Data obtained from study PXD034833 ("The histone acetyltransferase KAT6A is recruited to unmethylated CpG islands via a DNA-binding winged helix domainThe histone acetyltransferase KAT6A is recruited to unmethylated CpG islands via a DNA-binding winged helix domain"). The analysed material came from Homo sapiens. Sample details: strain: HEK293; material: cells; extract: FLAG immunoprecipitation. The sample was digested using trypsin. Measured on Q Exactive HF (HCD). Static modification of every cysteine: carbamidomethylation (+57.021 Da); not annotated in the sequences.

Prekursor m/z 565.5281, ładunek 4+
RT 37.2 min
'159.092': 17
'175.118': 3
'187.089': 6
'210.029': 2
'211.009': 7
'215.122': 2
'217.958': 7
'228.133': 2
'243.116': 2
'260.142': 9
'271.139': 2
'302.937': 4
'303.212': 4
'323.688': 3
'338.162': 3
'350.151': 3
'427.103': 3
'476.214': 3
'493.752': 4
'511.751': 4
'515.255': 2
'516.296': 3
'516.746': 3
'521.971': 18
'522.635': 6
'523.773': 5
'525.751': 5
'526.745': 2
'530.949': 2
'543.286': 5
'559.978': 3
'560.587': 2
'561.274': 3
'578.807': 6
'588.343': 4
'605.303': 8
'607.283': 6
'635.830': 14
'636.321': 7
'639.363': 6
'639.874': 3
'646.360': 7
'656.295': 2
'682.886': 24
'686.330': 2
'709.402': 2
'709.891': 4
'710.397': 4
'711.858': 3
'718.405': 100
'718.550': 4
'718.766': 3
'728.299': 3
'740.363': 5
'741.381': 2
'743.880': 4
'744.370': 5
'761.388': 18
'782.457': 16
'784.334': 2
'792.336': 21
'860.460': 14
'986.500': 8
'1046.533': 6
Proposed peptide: HKEPGSGSGGGVYWVDSQQKR - near certain, 99%
Theoretical neutral mass: 2258.0828 Da
Precursor error: +0.2 ppm
Backbone bonds with an ion: 11 of 20
Protein match: Exosome complex component RRP40 (EXOSC3, Q9NQT5)
Observed mass: 2258.083 Da
Order not fixed by the main ion series: H1-S6, G7-S8, S17-Q19
Assignments:
- 175.118: y1
- 303.212: y2
- 646.360: y5
- 323.688: y5^2
- 761.388: y6
- 860.460: y7
- 1046.533: y8
- 523.773: y8^2
- 605.303: y9^2
- 711.858: y12^2
- 740.363: y13^2
- 636.321: b6
- 476.214: b11^2
- 525.751: b12^2
- 607.283: b13^2
- 744.370: y6-NH3
- 515.255: y8-NH3^2
- 338.162: b7-H2O^2
- 516.746: b12-H2O^2
- 561.274: precursor-NH3^4
- 271.139: int(GGGV)
- 159.092: W immonium